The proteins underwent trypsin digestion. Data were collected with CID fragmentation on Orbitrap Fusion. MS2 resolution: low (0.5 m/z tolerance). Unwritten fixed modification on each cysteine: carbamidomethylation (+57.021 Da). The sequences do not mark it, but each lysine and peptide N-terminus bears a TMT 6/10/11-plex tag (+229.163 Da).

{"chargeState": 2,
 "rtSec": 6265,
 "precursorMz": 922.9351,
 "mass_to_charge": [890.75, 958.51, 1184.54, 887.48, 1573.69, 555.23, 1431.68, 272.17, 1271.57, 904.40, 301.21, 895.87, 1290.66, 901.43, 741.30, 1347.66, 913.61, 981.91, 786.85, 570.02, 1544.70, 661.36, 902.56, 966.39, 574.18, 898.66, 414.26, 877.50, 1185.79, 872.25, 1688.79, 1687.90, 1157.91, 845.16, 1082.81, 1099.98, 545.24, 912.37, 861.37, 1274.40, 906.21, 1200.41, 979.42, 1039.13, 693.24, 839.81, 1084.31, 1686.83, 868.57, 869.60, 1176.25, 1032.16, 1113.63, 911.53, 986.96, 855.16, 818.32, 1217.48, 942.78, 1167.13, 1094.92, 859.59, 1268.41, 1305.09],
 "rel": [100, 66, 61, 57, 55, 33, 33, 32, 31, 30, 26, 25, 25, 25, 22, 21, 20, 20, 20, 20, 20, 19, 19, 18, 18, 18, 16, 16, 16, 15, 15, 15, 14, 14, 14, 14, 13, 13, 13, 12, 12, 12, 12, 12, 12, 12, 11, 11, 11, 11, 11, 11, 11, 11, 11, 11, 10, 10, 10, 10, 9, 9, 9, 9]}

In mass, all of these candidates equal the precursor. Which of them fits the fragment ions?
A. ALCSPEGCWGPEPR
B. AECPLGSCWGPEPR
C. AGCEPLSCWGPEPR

A, sequence ALCSPEGCWGPEPR.

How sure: very strong
Peak labels:
  272.17 y_2
  301.21 b_1
  414.26 b_2
  555.23 y_5
  661.36 b_4
  741.30 y_6
  887.48 b_6
  901.43 y_7
  958.51 y_8
  1184.54 y_10
  1271.57 y_11
  1290.66 b_9
  1347.66 b_10
  1431.68 y_12
  1544.70 y_13
  1573.69 b_12